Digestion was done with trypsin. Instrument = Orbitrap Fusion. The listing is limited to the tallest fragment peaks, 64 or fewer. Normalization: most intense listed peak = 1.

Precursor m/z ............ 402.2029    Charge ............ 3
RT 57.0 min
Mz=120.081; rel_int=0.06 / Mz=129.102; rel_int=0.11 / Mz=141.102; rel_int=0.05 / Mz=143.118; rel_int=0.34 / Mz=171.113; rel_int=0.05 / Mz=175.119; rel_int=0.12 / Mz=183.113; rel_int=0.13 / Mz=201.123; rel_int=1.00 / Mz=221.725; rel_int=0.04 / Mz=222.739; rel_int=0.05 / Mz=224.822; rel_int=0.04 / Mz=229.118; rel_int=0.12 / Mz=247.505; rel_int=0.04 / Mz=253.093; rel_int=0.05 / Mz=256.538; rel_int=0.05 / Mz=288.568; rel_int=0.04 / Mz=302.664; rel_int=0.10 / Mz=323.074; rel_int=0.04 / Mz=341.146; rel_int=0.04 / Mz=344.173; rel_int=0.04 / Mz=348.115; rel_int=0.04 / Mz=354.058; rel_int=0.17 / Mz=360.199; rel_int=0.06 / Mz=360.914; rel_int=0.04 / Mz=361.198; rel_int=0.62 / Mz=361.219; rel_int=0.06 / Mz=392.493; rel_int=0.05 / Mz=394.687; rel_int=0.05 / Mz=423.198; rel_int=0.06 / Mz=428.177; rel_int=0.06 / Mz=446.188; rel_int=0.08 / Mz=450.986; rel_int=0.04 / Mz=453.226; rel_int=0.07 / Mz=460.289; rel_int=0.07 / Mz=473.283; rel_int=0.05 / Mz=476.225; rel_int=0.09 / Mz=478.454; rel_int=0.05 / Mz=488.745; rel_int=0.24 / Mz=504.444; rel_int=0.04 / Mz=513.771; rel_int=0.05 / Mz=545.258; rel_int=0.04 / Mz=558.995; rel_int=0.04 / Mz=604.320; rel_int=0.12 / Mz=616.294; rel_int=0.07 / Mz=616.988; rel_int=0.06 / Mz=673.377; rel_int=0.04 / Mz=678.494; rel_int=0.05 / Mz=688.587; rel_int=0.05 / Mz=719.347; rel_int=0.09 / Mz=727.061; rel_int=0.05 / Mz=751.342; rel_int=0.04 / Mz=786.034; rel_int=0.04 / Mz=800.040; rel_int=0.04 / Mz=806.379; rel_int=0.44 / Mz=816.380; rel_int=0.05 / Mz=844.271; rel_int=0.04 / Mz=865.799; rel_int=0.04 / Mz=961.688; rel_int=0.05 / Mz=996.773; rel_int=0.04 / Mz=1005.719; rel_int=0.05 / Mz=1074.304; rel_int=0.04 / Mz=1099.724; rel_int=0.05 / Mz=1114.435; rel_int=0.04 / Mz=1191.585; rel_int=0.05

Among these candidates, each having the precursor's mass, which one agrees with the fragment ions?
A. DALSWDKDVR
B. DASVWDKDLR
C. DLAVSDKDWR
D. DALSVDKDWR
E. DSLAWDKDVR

C, that is, DLAVSDKDWR.

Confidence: near certain
Fragment assignments: 143.118 -> AV-CO internal | 171.113 -> AV internal | 175.119 -> y1 | 201.123 -> a2 | 229.118 -> b2 | 302.664 -> y4²⁺ | 344.173 -> y2-NH3 | 361.198 -> y2 | 394.687 -> y6-H2O²⁺ | 446.188 -> SDKD internal | 453.226 -> y7²⁺ | 476.225 -> y3 | 488.745 -> y8²⁺ | 604.320 -> y4 | 719.347 -> y5 | 806.379 -> y6